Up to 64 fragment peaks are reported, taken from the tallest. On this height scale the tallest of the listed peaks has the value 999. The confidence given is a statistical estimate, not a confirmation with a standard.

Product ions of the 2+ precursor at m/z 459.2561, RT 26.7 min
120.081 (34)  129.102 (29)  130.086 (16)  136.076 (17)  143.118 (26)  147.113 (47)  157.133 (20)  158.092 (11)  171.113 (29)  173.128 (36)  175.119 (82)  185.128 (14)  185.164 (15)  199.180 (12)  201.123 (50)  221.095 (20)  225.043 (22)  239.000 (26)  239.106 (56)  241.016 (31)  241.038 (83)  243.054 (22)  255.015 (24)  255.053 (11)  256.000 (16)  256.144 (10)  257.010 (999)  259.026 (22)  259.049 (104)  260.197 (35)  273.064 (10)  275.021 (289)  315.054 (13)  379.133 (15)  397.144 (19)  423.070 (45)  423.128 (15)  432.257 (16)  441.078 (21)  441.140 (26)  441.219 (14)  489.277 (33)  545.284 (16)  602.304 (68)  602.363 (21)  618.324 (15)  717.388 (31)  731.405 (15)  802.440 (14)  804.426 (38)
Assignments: y1 +R (175.119); y4 +SGI (432.257); y5 +G (489.277); y6 +I (602.363); y7 +D (717.388); y8 +S (804.426); b2 +LS (201.123); y1-NH3 (158.092); a2 (173.128)
Sequences that fit:
1. LSDIGSGIR, probability 90%
Theoretical neutral mass: 916.4978 Da
Mass error: -0.2 ppm
Explained intensity: 12%
Bonds covered: 6 of 8
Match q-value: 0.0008
Observed mass: 916.498 Da
Specificity: one end was not made by the enzyme

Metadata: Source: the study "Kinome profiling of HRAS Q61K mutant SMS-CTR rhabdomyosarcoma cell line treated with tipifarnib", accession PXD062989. Sample from Homo sapiens. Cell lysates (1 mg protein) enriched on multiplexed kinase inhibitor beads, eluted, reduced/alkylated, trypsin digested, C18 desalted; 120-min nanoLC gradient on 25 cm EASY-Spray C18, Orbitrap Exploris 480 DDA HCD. Conditions of this sample: strain: SMS-CTR; material: rhabdomyosarcoma cell line; genotype: HRAS Q61K mutant; extract: multiplexed kinase inhibitor bead enrichment. Protease: trypsin. Peptides were fragmented with HCD.